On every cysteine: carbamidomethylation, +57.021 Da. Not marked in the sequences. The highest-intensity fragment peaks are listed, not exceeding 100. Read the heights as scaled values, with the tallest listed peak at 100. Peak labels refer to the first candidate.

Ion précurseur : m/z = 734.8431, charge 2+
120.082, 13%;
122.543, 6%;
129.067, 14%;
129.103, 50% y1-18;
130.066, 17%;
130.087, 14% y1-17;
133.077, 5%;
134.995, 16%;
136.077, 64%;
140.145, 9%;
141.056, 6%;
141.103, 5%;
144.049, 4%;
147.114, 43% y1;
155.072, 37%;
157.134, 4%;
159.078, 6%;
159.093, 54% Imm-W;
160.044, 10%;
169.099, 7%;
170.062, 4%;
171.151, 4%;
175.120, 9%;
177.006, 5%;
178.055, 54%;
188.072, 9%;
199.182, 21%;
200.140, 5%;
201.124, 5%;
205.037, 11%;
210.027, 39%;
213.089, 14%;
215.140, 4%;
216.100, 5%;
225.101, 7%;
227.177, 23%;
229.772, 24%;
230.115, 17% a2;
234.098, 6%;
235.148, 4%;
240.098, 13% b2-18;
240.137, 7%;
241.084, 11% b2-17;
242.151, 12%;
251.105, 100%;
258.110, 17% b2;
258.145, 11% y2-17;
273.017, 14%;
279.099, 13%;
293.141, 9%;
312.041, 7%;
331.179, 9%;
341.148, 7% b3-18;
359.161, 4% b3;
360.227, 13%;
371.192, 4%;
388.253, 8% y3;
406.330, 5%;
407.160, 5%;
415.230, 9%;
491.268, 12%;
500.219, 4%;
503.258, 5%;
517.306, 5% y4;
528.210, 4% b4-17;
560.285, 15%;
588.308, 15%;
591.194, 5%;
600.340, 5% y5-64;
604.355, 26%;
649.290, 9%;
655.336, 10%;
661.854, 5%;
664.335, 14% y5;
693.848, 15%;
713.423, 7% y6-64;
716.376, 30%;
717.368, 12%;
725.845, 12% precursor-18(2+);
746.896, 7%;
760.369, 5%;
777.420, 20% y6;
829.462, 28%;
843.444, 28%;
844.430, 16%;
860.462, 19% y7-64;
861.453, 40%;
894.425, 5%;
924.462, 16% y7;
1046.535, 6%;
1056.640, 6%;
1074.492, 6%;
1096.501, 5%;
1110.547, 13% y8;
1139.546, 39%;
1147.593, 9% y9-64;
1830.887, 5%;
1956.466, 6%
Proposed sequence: QETWM(ox)LM(ox)ELQK
Assignment confidence: secure
Other possibilities: none in contention
Intensity explained: 26%
From protein: Desmoplakin (DSP, P15924)
Protein's organism: Homo sapiens
Neutral mass: 1467.672 Da
Residues the ladder does not order: Q1-E2, L9-Q10

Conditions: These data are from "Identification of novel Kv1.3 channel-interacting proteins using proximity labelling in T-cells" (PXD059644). Sampled organism(s): Homo sapiens. The sample: strain: Jurkat clone E6-1; material: cells; medium: RPMI-1640 with 10% FBS. Protease for the digest: trypsin. Acquisition was done on Q Exactive. Fragment m/z values are singly charged equivalents where a charge could be assigned, and as recorded otherwise.